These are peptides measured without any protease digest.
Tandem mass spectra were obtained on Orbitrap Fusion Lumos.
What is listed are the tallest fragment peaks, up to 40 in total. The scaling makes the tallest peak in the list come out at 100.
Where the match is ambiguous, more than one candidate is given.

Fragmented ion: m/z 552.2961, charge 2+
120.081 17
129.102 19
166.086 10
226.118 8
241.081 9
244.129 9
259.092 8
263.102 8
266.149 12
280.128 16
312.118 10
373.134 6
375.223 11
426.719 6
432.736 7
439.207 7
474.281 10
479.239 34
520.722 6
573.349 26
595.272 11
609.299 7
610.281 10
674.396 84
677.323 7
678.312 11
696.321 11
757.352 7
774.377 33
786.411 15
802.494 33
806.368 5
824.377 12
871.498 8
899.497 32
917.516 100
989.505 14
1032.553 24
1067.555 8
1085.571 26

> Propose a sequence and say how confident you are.
ADDKTVRLW (confidence 99%)

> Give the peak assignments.
| m/z | ion |
|---|---|
| 244.129 | internal DK |
| 474.281 | y_3+ |
| 573.349 | y_4+ |
| 674.396 | y_5+ |
| 786.411 | b_7+ |
| 802.494 | y_6+ |
| 871.498 | a_8+ |
| 899.497 | b_8+ |
| 917.516 | y_7+ |
| 1032.553 | y_8+ |

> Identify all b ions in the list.
b7 and b8.

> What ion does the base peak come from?
What appears at m/z 917.516 is y_7+, namely the last 7 residues (DKTVRLW), charge 1+.

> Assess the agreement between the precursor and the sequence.
The error is +0.5 ppm, given a calculated m/z of 552.2958.

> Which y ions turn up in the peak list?
y3, y4, y5, y6, y7 and y8.